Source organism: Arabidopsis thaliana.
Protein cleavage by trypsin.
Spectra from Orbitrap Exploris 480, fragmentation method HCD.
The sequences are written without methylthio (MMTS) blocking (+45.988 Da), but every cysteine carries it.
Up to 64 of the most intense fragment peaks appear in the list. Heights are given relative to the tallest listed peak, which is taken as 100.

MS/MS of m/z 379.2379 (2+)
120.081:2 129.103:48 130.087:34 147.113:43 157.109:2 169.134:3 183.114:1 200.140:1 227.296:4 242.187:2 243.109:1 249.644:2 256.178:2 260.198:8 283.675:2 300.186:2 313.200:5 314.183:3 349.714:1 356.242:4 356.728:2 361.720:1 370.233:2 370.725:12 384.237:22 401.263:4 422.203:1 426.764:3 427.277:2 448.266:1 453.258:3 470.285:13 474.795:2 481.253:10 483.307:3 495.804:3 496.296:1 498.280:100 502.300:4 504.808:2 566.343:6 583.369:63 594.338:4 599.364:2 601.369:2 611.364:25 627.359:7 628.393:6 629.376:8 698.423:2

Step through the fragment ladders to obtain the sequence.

Converting the precursor at m/z 379.2379 (2+) to neutral mass gives 756.461 Da.

From a start of water plus a proton (19.018), the y ions read from the C-terminal end:
y1 147.113: +128.095 = K
y2 260.198: +113.085 = L/I
y(n) 502.300: +242.102 = possibly N + Q (order not shown)
y(n) 601.369: +99.069 = V
From the last y ion up to MH+: 156.10 = R

The b ions, taken from the N-terminus, build up from a proton (1.007):
b2 256.178: +255.171 = possibly R + V (order not shown)
b3 313.200: +57.022 = G
b4 384.237: +71.037 = A
b5 498.280: +114.043 = N
b6 611.364: +113.084 = L/I
Interval from the last b ion to the full peptide (MH+ less H2O): 128.09 = K

Peptide: RVGANLK | calculated mass: 756.461 Da. Telling L from I takes more than these masses.

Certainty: 99%
Fragment assignments:
b5	498.28
a6	583.37
y1-H2O	129.10
y1	147.11
y1-NH3	130.09
b6	611.36
b4	384.24
a5	470.29
p-NH3 2+	370.73
b5-NH3	481.25
y2	260.20
b3	313.20
b6-NH3	594.34
a4	356.24
y5	502.30
y6	601.37
y2-H2O	242.19
b5 2+	249.64
p-H2O 2+	370.23
b2	256.18
internal-GAN	243.11